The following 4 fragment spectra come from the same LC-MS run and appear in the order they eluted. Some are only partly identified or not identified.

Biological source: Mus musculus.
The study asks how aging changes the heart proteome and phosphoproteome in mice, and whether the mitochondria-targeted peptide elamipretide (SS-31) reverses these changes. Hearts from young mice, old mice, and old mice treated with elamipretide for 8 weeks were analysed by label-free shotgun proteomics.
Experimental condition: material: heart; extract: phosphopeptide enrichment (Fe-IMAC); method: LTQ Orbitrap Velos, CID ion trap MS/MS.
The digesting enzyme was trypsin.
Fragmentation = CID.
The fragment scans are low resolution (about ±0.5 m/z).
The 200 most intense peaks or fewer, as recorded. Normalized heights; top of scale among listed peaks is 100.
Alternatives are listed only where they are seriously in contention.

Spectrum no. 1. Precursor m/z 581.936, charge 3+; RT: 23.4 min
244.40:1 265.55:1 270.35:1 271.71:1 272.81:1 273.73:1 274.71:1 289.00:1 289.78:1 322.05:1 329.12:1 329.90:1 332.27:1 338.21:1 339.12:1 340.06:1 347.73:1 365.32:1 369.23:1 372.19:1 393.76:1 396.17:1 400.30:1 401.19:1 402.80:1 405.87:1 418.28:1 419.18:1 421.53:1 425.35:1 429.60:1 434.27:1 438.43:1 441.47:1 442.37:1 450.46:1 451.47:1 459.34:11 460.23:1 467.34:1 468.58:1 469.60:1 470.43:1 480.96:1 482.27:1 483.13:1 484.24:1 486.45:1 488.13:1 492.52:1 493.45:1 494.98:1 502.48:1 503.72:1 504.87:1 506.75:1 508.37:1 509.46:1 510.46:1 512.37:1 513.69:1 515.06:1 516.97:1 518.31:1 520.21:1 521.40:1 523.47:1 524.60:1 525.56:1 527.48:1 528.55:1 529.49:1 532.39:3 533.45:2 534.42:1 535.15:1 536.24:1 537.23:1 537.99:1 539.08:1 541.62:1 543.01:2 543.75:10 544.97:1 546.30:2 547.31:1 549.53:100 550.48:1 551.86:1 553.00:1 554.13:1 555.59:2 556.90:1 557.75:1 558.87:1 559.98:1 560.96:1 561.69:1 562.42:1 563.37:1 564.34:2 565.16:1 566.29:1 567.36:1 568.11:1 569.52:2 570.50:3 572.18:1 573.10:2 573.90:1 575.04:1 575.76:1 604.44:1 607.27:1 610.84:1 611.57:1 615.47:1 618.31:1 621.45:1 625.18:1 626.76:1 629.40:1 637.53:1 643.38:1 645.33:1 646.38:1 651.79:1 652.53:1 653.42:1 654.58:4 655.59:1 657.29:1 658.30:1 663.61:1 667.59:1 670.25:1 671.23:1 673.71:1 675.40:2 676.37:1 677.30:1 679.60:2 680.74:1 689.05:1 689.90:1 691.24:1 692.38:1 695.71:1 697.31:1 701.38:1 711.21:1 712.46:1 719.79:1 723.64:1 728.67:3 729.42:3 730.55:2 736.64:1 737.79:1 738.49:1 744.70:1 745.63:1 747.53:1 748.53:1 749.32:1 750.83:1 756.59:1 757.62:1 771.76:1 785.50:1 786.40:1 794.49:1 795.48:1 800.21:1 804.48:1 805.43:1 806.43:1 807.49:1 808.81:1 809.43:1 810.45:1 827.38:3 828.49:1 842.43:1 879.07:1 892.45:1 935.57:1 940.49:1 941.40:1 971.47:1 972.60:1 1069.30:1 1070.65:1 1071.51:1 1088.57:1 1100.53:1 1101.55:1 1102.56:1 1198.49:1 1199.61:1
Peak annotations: 459.34: y7++ | 654.58: y11++ | 827.38: b7 | 729.42: b7-H3PO4 | 549.53: precursor-H3PO4+++ | 730.55: b7-H3PO4 iso1 | 828.49: b7 iso1
Match: RLS[+79.9663]STSDIEEKENR
Estimated confidence: 45%
Next best: RLSS[+79.9663]TSDIEEKENR [25%]; RLSSTS[+79.9663]DIEEKENR [10%]; RLSST[+79.9663]SDIEEKENR [10%]

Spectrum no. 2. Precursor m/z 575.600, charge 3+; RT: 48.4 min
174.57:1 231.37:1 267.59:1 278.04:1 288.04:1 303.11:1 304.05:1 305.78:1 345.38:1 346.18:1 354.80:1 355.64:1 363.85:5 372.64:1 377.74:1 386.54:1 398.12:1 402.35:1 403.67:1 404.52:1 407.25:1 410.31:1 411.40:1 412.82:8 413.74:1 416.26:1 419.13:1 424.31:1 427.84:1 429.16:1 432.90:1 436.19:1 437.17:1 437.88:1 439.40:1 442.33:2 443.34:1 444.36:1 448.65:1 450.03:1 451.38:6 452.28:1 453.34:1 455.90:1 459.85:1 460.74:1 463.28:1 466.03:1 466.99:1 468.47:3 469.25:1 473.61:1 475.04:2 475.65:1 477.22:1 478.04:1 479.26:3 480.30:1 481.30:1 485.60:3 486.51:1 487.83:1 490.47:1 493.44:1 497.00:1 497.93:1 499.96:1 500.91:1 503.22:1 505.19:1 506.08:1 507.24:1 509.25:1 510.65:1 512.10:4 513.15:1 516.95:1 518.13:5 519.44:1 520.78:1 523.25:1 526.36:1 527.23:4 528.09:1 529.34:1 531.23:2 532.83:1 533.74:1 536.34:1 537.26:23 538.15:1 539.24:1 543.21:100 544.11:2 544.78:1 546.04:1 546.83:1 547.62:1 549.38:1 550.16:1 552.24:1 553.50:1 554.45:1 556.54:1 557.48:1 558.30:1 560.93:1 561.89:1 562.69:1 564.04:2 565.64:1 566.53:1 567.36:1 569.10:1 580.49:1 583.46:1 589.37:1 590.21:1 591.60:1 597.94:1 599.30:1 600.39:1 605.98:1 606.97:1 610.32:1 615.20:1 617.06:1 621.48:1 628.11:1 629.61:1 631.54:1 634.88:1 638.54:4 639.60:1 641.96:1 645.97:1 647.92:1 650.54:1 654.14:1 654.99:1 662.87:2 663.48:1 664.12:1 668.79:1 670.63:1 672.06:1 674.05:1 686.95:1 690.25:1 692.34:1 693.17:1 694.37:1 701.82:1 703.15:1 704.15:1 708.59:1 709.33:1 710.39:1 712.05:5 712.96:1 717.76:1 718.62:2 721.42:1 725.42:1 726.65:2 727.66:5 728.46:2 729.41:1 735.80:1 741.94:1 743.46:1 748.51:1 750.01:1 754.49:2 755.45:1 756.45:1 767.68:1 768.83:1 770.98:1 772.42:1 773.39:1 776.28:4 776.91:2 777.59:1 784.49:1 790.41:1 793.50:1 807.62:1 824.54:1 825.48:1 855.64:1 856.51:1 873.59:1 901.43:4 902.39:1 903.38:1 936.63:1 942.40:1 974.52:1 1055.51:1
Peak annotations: 412.82: y7++ | 638.54: y11++ | 518.13: y13+++ +EF | 901.43: b7 | 451.38: b7++ | 363.85: y7-H3PO4++ | 727.66: y13-H3PO4++ | 479.26: a4 | 543.21: precursor-H3PO4+++ | 902.39: b7 iso1
Match: [+42.0106]-MEFGKHEPGSS[+79.9663]LKR
Estimated confidence: 60%
Next best: [+42.0106]-MEFGKHEPGS[+79.9663]SLKR [35%]

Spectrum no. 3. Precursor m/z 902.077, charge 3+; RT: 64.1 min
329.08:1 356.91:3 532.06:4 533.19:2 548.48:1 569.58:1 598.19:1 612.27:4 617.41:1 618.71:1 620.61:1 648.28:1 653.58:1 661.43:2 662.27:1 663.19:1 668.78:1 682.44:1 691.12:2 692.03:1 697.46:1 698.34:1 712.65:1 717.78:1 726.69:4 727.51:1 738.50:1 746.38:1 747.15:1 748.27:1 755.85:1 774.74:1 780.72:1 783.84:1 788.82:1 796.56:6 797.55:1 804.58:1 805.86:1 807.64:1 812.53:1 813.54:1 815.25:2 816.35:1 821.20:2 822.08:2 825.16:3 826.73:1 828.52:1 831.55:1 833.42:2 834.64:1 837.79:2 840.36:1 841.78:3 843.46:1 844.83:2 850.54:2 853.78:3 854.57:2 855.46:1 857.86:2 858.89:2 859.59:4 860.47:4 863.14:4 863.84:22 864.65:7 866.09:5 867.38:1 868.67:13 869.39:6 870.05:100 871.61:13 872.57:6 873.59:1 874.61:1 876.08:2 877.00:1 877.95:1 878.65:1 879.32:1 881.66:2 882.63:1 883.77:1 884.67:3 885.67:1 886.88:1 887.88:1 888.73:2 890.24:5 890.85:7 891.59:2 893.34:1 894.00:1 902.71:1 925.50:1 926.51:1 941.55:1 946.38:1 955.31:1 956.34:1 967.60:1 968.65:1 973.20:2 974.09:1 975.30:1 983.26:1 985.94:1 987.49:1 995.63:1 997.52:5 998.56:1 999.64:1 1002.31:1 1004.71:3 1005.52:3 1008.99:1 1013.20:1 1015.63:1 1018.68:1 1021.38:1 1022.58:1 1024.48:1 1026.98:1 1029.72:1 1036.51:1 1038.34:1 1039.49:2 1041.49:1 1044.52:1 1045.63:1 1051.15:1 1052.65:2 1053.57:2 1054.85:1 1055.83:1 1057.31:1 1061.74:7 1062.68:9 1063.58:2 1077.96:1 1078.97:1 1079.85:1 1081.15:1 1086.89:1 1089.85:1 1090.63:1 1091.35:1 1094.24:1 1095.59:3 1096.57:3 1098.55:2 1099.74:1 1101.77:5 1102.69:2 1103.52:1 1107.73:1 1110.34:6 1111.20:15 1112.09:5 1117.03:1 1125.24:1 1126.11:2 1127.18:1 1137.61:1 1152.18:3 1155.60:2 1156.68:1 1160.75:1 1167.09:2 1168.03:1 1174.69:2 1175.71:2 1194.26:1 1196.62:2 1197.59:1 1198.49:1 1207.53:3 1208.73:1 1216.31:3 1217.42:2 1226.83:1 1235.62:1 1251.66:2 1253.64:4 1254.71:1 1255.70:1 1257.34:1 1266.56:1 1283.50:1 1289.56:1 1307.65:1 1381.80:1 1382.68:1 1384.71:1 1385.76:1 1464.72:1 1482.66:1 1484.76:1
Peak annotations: 871.61: y7 | 1095.59: y9 +GS[+79.9663] | 1196.62: y10 +T | 1253.64: y11 +G | 1004.71: y18++ | 796.56: b7 | 1062.68: b9 +EH | 726.69: b13++ | 1216.31: b22++ | 997.52: y9-H3PO4 | 1155.60: y11-H3PO4 | 1061.74: y20-H3PO4++ | 868.67: b17-H3PO4++ | 1167.09: b22-H3PO4++ | 797.55: b7 iso1 | 872.57: y7 iso1 | 998.56: y9-H3PO4 iso1 | 1063.58: b9 iso1 | 1156.68: y11-H3PO4 iso1 | 1197.59: y10 iso1 | 1254.71: y11 iso1
Match: [+42.0106]-SNLKPDVEHC[+57.0215]TGAGTGS[+79.9663]PLEEEVR
Estimated confidence: 90%
Next best: n/a

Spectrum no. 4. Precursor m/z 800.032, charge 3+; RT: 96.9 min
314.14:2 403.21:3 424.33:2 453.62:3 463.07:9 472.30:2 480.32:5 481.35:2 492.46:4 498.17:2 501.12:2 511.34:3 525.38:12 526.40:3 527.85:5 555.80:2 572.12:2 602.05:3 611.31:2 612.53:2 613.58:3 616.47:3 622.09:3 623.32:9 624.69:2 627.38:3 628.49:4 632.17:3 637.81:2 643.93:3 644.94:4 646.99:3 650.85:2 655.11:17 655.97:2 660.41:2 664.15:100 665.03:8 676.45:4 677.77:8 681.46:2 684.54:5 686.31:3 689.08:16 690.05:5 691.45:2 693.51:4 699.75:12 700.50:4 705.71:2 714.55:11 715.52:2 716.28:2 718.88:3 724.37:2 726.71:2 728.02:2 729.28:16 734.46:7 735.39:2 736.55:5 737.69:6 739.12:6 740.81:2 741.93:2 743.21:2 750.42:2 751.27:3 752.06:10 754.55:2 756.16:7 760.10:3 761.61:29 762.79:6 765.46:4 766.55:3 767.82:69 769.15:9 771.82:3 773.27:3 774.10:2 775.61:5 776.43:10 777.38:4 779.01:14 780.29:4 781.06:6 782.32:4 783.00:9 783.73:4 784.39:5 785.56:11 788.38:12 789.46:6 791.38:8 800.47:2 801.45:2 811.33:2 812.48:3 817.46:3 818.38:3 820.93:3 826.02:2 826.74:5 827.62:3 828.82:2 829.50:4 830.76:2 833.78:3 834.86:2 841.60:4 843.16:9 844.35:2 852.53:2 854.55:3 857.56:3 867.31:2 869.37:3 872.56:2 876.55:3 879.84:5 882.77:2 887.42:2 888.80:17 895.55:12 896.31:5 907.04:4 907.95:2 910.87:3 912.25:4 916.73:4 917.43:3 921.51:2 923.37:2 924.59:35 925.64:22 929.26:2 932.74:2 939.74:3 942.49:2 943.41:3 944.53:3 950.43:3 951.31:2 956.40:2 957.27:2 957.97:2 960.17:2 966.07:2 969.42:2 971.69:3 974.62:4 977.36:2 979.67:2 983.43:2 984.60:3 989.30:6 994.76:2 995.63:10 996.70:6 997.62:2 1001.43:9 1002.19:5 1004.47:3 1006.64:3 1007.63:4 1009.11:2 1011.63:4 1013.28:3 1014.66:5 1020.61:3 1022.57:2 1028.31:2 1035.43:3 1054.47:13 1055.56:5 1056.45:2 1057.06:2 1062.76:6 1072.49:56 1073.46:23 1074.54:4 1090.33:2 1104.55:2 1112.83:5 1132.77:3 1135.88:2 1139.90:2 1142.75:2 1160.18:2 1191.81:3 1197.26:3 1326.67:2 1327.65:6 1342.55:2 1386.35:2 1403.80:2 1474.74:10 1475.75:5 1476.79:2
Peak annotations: 480.32: y4 | 627.38: y5 +F | 714.55: y6 +S | 924.59: y8 +PI | 463.07: y8++ | 995.63: y9 +A | 1142.75: y10 +M[+15.9949] | 664.15: y12++ +PS | 699.75: y13++ +A | 791.38: y15++ +PS | 888.80: y17++ +PP | 623.32: b5 | 817.46: b7 +PP | 1001.43: b9 +PS | 1072.49: b10 +A | 1474.74: b14 | 843.16: b16++ +PI | 655.11: y12-H2O++ | 525.38: b5-H3PO4 | 1054.47: b10-H2O | 689.08: b14-H3PO4++ | 767.82: precursor-H3PO4+++ | 481.35: y4 iso1 | 526.40: b5-H3PO4 iso1 | 715.52: y6 iso1 | 925.64: y8 iso1 | 996.70: y9 iso1 | 1073.46: b10 iso1 | 1475.75: b14 iso1
Match: [+42.0106]-AGRES[+79.9663]PPPSAPSM[+15.9949]APISFGFTR
Estimated confidence: 90%
Next best: n/a